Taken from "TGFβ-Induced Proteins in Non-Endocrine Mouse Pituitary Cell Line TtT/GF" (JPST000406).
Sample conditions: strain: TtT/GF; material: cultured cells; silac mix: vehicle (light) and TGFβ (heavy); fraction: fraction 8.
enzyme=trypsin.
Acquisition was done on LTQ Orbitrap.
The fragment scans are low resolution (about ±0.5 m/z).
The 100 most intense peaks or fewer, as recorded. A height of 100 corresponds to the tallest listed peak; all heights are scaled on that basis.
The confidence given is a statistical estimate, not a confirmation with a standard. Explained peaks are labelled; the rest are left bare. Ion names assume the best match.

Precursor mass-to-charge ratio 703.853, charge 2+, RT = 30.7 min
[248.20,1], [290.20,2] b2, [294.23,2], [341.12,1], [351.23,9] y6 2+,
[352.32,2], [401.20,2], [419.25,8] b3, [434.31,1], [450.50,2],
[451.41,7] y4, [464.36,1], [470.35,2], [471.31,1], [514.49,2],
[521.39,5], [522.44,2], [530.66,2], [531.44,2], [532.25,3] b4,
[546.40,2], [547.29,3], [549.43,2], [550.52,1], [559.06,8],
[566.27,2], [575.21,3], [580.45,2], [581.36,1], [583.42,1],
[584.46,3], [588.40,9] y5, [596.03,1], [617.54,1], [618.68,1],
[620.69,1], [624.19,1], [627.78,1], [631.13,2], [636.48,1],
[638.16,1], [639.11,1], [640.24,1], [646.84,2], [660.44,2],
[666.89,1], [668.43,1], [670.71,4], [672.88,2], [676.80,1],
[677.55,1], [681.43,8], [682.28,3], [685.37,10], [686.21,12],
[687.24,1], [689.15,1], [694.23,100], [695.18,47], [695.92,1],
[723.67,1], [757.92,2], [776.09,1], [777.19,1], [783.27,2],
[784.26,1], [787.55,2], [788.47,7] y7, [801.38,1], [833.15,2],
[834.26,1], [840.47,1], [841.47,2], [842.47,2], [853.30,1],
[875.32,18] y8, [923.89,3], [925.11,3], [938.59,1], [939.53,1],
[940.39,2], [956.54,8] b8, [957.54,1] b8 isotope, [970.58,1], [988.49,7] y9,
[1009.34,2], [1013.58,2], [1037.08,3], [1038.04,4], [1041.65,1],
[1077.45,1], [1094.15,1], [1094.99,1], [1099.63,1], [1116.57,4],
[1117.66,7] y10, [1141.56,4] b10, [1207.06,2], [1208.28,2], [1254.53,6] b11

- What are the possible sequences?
  C[+57.0215]EELSSLHGQLK[+6.0201], very high, 99%

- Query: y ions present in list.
  y4, y5, y6, y7, y8, y9 and y10.

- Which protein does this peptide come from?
  Ribosome-binding protein 1 (Rrbp1, Q99PL5), residues 1136 to 1147 (other genes whose proteins hold it: 1).

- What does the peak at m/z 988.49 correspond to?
  Peak m/z 988.49 -> y9: the last 9 residues (LSSLHGQLK), charge 1+.